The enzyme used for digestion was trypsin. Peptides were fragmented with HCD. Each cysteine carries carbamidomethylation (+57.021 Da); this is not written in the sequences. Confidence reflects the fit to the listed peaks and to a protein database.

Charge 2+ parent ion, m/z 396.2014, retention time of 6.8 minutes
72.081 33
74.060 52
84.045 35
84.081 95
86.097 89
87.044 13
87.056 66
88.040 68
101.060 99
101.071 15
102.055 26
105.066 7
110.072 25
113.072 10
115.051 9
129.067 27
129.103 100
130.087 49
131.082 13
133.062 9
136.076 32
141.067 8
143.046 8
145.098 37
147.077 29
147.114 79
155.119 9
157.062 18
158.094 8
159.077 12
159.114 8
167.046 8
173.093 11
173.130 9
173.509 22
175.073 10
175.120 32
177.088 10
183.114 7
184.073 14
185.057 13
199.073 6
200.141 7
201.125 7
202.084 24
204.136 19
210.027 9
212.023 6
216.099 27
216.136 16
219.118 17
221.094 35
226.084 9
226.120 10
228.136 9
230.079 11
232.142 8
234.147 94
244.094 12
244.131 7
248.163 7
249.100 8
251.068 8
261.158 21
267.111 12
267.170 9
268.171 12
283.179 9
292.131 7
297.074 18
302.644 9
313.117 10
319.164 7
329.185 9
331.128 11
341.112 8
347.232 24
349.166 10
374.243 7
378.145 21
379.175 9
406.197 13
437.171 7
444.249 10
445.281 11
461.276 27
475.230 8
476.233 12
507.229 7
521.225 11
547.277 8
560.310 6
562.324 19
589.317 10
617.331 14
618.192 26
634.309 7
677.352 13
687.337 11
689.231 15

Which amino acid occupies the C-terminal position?
That is lysine (K).

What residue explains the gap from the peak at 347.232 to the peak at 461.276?
A difference of 114.044 is observed; it matches asparagine (N), residue mass 114.043.

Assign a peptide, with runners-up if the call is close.
NESNSLK
Confidence in the match: 85%
Alternatives: other (15%)

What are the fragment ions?
y1 = 147.114, y3 = 347.232, y4 = 461.276, y6 = 677.352, b2 = 244.094, b3 = 331.128, y1-H2O = 129.103, y1-NH3 = 130.087, y4-NH3 = 444.249, b2-H2O = 226.084, b3-H2O = 313.117, a1 = 87.056, a2 = 216.099, imm. E-H2O = 84.045, imm. K-NH3 = 84.081, imm. L/I = 86.097, imm. E = 102.055

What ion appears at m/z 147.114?
Ion y1 is the peak at m/z 147.114: the last residue (K), charge 1+.